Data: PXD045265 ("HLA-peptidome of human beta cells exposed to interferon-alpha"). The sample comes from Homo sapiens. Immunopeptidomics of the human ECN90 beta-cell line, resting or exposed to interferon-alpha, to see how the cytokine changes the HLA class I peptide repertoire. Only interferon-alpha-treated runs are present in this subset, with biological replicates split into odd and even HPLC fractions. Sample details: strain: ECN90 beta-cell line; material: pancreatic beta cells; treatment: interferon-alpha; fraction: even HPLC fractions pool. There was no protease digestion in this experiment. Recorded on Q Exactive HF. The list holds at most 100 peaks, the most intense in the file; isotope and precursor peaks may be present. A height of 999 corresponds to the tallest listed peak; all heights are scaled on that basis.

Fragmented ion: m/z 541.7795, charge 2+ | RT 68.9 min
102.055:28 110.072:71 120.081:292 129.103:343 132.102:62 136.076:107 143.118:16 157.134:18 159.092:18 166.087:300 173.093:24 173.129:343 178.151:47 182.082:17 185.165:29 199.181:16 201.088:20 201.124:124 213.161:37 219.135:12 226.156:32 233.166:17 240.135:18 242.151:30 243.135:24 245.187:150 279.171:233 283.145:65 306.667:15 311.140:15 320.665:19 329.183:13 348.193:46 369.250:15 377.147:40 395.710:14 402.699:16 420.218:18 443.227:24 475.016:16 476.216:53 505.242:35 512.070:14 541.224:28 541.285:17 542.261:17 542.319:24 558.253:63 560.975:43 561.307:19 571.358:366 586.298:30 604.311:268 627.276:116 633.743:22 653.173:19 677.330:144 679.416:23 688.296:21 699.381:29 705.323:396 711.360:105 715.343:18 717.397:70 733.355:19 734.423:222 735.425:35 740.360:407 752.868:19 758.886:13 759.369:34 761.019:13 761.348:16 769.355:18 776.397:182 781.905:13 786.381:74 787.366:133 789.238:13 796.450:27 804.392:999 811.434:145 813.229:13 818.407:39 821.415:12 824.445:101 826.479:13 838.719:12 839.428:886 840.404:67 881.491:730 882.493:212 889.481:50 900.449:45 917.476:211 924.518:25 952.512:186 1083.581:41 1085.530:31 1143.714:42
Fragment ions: 166.087 = y1; 279.171 = y2; 201.088 = b2; 329.183 = b3; 443.227 = b4; 558.253 = b5; 705.323 = b6; 804.392 = b7; 402.699 = b7²⁺; 917.476 = b8; 688.296 = b6-NH3; 786.381 = b7-H2O; 787.366 = b7-NH3; 900.449 = b8-NH3; 173.093 = a2; 677.330 = a6; 776.397 = a7; 889.481 = a8; 377.147 = int. NDF; 476.216 = int. NDFV; 505.242 = int. KNDF; 102.055 = E immonium; 120.081 = F immonium
Sequences that fit:
- AEKNDFVIF - 0.99
Molecular formula: C51H75N11O15
Theoretical neutral mass: 1081.5444 Da
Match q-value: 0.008
Taxon: Homo sapiens
Observed mass: 1081.544 Da